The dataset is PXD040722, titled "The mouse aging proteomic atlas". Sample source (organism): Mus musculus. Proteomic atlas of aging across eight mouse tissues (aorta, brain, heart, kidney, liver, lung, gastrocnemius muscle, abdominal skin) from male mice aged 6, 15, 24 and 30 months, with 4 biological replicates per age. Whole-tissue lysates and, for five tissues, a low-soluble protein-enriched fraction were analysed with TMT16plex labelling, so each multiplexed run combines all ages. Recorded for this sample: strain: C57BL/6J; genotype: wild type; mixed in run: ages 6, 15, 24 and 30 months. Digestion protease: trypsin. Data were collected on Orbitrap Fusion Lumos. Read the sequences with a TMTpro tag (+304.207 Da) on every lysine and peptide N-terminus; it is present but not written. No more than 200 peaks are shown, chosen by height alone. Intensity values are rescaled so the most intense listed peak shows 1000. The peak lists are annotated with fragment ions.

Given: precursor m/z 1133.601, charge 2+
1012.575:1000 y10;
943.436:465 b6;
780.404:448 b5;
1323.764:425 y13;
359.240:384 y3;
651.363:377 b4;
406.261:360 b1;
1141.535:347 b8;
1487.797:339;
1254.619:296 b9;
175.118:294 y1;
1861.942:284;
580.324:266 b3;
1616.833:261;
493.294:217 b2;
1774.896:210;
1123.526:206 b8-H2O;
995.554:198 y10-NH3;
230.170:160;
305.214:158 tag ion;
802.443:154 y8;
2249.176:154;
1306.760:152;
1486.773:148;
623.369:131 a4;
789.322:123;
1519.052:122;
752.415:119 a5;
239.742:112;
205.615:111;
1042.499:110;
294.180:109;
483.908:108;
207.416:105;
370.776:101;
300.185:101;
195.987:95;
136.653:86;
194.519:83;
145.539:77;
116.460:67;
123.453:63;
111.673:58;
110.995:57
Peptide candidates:
  TSSAEM(+31.99)PTIPLGSAVEAIR: 0.90
Modifications: dioxidation on M6 | Monoisotopic mass: 2265.1847 Da | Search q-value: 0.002 | Stretches of unproven order: P7-T8, P10-L11, G12-E16, A17-I18